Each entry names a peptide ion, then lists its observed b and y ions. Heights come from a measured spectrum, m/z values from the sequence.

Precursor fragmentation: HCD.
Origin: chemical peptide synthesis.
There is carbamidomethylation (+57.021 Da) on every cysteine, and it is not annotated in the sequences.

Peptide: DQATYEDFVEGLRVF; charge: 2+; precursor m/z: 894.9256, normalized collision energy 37
1) 166.086 / 15 y1
2) 244.093 / 100 b2
3) 265.155 / 5 y2
4) 315.130 / 26 b3
5) 416.178 / 6 b4
6) 421.256 / 13 y3
7) 591.361 / 44 y5
8) 720.404 / 26 y6
9) 819.472 / 23 y7
10) 966.541 / 39 y8
11) 1081.568 / 27 y9
12) 1210.610 / 29 y10
13) 1373.674 / 15 y11
14) 1474.721 / 10 y12
15) 1545.758 / 4 y13

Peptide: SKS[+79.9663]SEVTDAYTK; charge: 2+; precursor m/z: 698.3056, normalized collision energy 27
1) 147.113 / 15 y1
2) 216.134 / 100 b2
3) 248.160 / 31 y2
4) 383.133 / 8 b3
5) 411.224 / 16 y3
6) 482.261 / 35 y4
7) 597.288 / 15 y5
8) 599.207 / 9 b5
9) 654.790 / 13 y11^2
10) 797.404 / 29 y7
11) 799.323 / 5 b7
12) 914.350 / 19 b8
13) 926.447 / 16 y8
14) 985.387 / 10 b9
15) 1013.479 / 41 y9
16) 1148.451 / 9 b10
17) 1180.477 / 57 y10
18) 1249.498 / 4 b11

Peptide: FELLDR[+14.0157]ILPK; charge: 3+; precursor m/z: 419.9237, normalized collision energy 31
1) 147.113 / 16 y1
2) 244.166 / 100 y2
3) 277.118 / 27 b2
4) 320.729 / 5 y5^2
5) 357.250 / 6 y3
6) 378.242 / 5 y6^2
7) 390.202 / 2 b3
8) 394.719 / 2 b6^2
9) 434.784 / 18 y7^2
10) 491.326 / 43 y8^2
11) 555.848 / 18 y9^2
12) 640.450 / 4 y5
13) 755.477 / 15 y6
14) 788.430 / 2 b6
15) 868.561 / 23 y7
16) 901.514 / 3 b7

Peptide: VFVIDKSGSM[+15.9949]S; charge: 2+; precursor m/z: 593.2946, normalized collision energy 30
1) 106.050 / 2 y1
2) 247.144 / 100 b2
3) 253.085 / 3 y2
4) 340.117 / 1 y3
5) 346.213 / 24 b3
6) 397.139 / 1 y4
7) 420.692 / 1 y8^2
8) 459.297 / 1 b4
9) 470.226 / 2 y9^2
10) 484.171 / 6 y5
11) 543.760 / 2 y10^2
12) 612.266 / 9 y6
13) 727.293 / 39 y7
14) 840.377 / 60 y8
15) 933.504 / 2 b9
16) 939.445 / 57 y9
17) 1086.514 / 5 y10

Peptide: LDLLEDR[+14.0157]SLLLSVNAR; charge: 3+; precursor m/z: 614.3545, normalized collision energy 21
1) 229.118 / 26 b2
2) 330.195 / 22 y6^2
3) 342.202 / 27 b3
4) 360.199 / 13 y3
5) 386.737 / 14 y7^2
6) 455.286 / 5 b4
7) 459.267 / 26 y4
8) 478.756 / 6 b8^2
9) 535.298 / 42 b9^2
10) 546.299 / 100 y5
11) 591.840 / 79 b10^2
12) 629.367 / 13 y11^2
13) 648.382 / 36 b11^2
14) 659.383 / 80 y6
15) 691.898 / 13 b12^2
16) 693.889 / 66 y12^2
17) 750.431 / 69 y13^2
18) 772.468 / 41 y7
19) 798.454 / 6 b14^2
20) 806.973 / 64 y14^2
21) 864.486 / 29 y15^2
22) 956.505 / 12 b8
23) 1069.589 / 38 b9
24) 1182.673 / 28 b10

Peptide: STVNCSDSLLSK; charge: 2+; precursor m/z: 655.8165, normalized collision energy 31
1) 147.113 / 8 y1
2) 189.087 / 36 b2
3) 234.145 / 37 y2
4) 288.155 / 4 b3
5) 347.229 / 21 y3
6) 402.198 / 9 b4
7) 455.221 / 8 y8^2
8) 460.313 / 8 y4
9) 512.242 / 11 y9^2
10) 547.345 / 17 y5
11) 561.777 / 8 y10^2
12) 562.229 / 4 b5
13) 612.300 / 2 y11^2
14) 649.261 / 2 b6
15) 662.372 / 16 y6
16) 749.404 / 49 y7
17) 909.435 / 57 y8
18) 1023.478 / 100 y9
19) 1122.546 / 27 y10

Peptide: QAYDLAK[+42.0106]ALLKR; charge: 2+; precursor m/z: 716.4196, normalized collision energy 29
1) 175.119 / 31 y1
2) 200.103 / 35 b2
3) 303.214 / 25 y2
4) 363.166 / 21 b3
5) 385.766 / 4 y6^2
6) 416.298 / 26 y3
7) 421.285 / 6 y7^2
8) 477.827 / 30 y8^2
9) 478.193 / 15 b4
10) 529.382 / 16 y4
11) 535.340 / 13 y9^2
12) 600.419 / 51 y5
13) 616.872 / 54 y10^2
14) 652.390 / 24 y11^2
15) 770.525 / 56 y6
16) 832.420 / 5 b7
17) 841.562 / 100 y7
18) 954.646 / 50 y8
19) 1069.673 / 65 y9
20) 1232.736 / 82 y10
21) 1303.773 / 13 y11

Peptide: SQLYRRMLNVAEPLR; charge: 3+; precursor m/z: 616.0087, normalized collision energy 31
1) 175.119 / 75 y1
2) 385.256 / 50 y3
3) 585.336 / 25 y5
4) 731.385 / 100 b12^2
5) 836.454 / 50 b14^2

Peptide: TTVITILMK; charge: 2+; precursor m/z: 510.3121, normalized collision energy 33
1) 147.113 / 16 y1
2) 203.103 / 61 b2
3) 278.153 / 26 y2
4) 302.171 / 7 b3
5) 359.730 / 1 y6^2
6) 391.237 / 33 y3
7) 415.255 / 2 b4
8) 504.321 / 15 y4
9) 605.369 / 66 y5
10) 629.387 / 1 b6
11) 718.453 / 99 y6
12) 817.522 / 100 y7
13) 918.569 / 9 y8

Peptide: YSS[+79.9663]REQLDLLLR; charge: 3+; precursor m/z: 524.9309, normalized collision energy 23
1) 175.119 / 7 y1
2) 251.103 / 13 b2
3) 257.689 / 4 y4^2
4) 288.203 / 18 y2
5) 315.203 / 3 y5^2
6) 352.126 / 4 b5^2
7) 371.745 / 6 y6^2
8) 401.287 / 39 y3
9) 416.155 / 39 b6^2
10) 472.697 / 23 b7^2
11) 514.371 / 46 y4
12) 530.211 / 46 b8^2
13) 578.346 / 5 y9^2
14) 586.753 / 12 b9^2
15) 629.398 / 100 y5
16) 643.295 / 3 b10^2
17) 661.845 / 33 y10^2
18) 703.245 / 6 b5
19) 705.361 / 28 y11^2
20) 742.482 / 23 y6
21) 831.303 / 20 b6
22) 870.541 / 3 y7
23) 944.387 / 3 b7
24) 1059.414 / 7 b8
25) 1172.498 / 2 b9

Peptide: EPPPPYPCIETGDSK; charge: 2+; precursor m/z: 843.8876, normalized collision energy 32
1) 147.113 / 4 y1
2) 227.103 / 13 b2
3) 234.145 / 20 y2
4) 324.155 / 10 b3
5) 349.172 / 2 y3
6) 406.193 / 4 y4
7) 421.208 / 2 b4
8) 503.729 / 10 y9^2
9) 507.241 / 11 y5
10) 585.261 / 3 y10^2
11) 633.787 / 6 y11^2
12) 636.284 / 8 y6
13) 682.314 / 100 y12^2
14) 730.840 / 52 y13^2
15) 749.368 / 3 y7
16) 779.366 / 10 y14^2
17) 909.398 / 3 y8
18) 1006.451 / 59 y9
19) 1169.514 / 7 y10
20) 1266.567 / 42 y11
21) 1363.620 / 42 y12
22) 1460.673 / 26 y13